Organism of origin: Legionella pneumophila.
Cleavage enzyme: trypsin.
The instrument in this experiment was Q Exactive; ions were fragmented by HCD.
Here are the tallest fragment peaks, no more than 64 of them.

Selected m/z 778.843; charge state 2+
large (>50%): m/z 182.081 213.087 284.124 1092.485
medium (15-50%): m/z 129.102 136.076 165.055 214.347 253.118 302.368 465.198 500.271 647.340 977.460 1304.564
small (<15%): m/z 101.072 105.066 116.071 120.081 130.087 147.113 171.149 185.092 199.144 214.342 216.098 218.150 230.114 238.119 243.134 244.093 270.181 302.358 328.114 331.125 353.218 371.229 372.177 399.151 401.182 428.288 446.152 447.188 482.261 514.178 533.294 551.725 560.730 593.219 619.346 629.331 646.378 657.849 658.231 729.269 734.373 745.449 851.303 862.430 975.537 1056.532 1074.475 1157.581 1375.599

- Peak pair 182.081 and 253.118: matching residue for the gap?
  gap=71.037; residue=alanine (A); residue mass=71.037

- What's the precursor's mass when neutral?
  The neutral mass is 1555.671 Da, from (m/z − 1.00728) × 2.

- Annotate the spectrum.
  Q immonium	101.07
F immonium	120.08
Y immonium	136.08
y1+	182.08
internal-DP-CO	185.09
internal-DP	213.09
internal-SQ	216.10
internal-LE	243.13
internal-QD	244.09
y2+	253.12
internal-PDA	284.12
internal-DDP	328.11
internal-SQD	331.13
b3-H2O+	353.22
b3+	371.23
internal-LEE	372.18
internal-DPDA	399.15
internal-SQDD	446.15
y4-H2O+	447.19
y4+	465.20
b4-H2O+	482.26
b4+	500.27
a5+	619.35
b5-H2O+	629.33
b5+	647.34
b6+	734.37
b7+	862.43
b8+	977.46
b9-H2O+	1074.48
b9+	1092.49
b11+	1304.56
b12+	1375.60

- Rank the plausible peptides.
  - KLEEFSQDDPDAY | 99%